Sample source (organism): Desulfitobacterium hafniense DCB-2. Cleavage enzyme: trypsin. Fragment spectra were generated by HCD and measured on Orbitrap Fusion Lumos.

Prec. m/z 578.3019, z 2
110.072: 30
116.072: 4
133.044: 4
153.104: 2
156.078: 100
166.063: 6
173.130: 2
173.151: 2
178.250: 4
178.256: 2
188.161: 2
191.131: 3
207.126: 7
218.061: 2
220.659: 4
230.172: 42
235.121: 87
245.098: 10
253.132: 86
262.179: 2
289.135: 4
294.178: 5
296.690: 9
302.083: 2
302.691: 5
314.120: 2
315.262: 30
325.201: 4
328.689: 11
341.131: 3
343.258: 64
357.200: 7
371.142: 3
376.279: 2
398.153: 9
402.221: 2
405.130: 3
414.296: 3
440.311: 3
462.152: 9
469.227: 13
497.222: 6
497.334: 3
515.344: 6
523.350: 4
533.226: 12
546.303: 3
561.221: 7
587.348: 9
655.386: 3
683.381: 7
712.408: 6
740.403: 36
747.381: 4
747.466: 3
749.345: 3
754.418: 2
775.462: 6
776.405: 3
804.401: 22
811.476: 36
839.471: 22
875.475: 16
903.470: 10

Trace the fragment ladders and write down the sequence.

The precursor is at m/z 578.3019, its charge is 2+, and its neutral mass is 1154.589 Da.

Here is the b series, read from the N-terminus and starting from a proton (1.007):
b1 343.258: +342.251 = L/I with the terminal +229.16
b2 440.311: +97.053 = P
b3 587.348: +147.037 = M(+15.99)
b4 747.381: +160.033 = C(+57.02)
b5 804.401: +57.020 = G
b6 903.470: +99.069 = V
Difference between MH+ less water and the last b ion: 234.12 = a gap that may be A + Y, or F + S, or H + P (this step gives no order)

Result: (tmt)-LPM(ox)C(cam)GV{234.12}, incomplete where a mass is shown. Any L could be I.

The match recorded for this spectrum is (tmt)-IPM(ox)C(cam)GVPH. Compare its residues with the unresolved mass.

PH weighs 234.112, for the gap of 234.12.
Calculated mass 1154.578 Da; observed 1154.589 Da.

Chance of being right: 99%
Annotation: y1 at 156.08 | y2-H2O at 235.12 | y2 at 253.13 | b1 at 343.26 | intact tag at 230.17 | b5-CH4SO at 740.40 | imm. H at 110.07 | a1 at 315.26 | b6-CH4SO at 839.47 | b5 at 804.40 | a6 at 875.48 | b6 at 903.47 | int PM(ox) at 245.10 | b3 at 587.35 | int PM(ox)C(cam)G at 462.15 | b4-CH4SO at 683.38 | int PM(ox)C(cam)GV at 561.22 | imm. C(cam) at 133.04 | b3-CH4SO at 523.35 | b4 at 747.38 | int PM(ox)C(cam) at 405.13 | b2 at 440.31 | y7-CH4SO at 749.35 | a5 at 776.41 | precursor-CH4SO++ at 546.30 | int C(cam)G at 218.06